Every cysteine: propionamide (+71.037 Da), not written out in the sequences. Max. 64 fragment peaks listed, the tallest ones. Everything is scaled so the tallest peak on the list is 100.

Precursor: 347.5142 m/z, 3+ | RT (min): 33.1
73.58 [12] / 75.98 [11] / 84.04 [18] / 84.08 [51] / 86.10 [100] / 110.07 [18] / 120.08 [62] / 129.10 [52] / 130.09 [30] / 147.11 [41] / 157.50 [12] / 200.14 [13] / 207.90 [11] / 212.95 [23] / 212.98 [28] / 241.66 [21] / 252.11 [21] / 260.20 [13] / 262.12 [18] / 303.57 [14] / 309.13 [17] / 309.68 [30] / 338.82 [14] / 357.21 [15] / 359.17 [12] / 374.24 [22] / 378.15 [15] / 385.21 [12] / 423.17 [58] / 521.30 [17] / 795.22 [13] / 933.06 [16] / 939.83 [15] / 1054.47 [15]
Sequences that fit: {"NHGNPFNLK": "99%"}
Modifications: none; Elemental formula: C46H69N15O13; Calculated monoisotopic mass: 1039.5199 Da; Mass error: +0.8 ppm; Explained intensity: 67%; Bonds covered: 7 of 8; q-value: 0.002; Neutral mass: 1039.521 Da; Cleavage: one end was not made by the enzyme; Stretches of unproven order: N1-H2
Fragment ions: 147.11 (y1) | 260.20 (y2) | 374.24 (y3) | 521.30 (y4) | 309.68 (y5²⁺) | 252.11 (b2) | 309.13 (b3) | 423.17 (b4) | 129.10 (y1-H2O) | 130.09 (y1-NH3) | 357.21 (y3-NH3) | 262.12 (int(FN)) | 84.08 (imm K-NH3) | 86.10 (imm L/I) | 110.07 (imm H) | 120.08 (imm F)

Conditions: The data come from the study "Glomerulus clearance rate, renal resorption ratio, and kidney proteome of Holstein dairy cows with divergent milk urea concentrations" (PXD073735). Taxon: Bos taurus. The enzyme used for digestion was trypsin. MS instrument: Q Exactive HF.